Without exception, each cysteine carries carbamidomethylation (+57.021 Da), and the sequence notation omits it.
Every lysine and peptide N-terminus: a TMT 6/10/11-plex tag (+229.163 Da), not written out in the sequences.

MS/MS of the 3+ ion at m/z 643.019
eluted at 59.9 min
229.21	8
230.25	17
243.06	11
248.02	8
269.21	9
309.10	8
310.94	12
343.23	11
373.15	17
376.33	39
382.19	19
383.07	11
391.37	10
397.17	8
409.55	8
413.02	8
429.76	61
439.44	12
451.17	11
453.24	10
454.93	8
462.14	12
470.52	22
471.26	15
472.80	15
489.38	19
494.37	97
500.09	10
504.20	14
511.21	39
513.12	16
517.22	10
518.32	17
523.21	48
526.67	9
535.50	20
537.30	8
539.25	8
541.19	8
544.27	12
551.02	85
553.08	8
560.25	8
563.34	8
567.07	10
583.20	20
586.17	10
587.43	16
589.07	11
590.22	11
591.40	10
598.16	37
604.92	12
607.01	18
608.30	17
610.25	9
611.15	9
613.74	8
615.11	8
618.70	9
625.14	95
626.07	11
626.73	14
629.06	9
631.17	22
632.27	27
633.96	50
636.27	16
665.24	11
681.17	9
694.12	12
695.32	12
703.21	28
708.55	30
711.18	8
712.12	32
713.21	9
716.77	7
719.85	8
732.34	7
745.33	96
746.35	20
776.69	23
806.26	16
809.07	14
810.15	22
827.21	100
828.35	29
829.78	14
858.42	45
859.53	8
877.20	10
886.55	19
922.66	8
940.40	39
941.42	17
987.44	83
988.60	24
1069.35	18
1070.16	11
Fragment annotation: 343.23 [b1]; 382.19 [y3]; 494.37 [b7²⁺]; 511.21 [y4]; 551.02 [b8²⁺]; 598.16 [y5]; 608.30 [b9²⁺]; 632.27 [b4]; 665.24 [b10²⁺]; 708.55 [b11²⁺]; 712.12 [y6]; 713.21 [y6+i]; 745.33 [b5]; 746.35 [b5+i]; 827.21 [y7]; 828.35 [y7+i]; 858.42 [b6]; 859.53 [b6+i]; 886.55 [b14²⁺]; 940.40 [y8]; 941.42 [y8+i]; 987.44 [b7]; 988.60 [b7+i]; 1069.35 [y9]; 1070.16 [y9+i]
Ranking:
1) ITGMLLEIDNSELLH 0.99
Modified residues: only the fixed ones; Elemental formula: C82[13C]4H144N19[15N]O27S; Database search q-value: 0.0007

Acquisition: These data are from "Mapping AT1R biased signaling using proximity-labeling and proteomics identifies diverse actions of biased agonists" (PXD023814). Biological source: Homo sapiens. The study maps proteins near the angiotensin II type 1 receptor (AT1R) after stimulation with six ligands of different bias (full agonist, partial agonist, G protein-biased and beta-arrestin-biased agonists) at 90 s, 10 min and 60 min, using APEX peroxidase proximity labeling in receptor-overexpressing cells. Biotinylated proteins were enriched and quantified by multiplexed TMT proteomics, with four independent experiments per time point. Experimental condition: material: cells (streptavidin-enriched proximity-labeled proteins); genotype: doxycycline-inducible AT1R-APEX overexpression; extract: biotin-streptavidin enrichment; method: TMT multiplexed labeling, Orbitrap. The proteins underwent trypsin digestion. Method used for fragmentation: CID. Fragment m/z values are accurate only to about 0.5.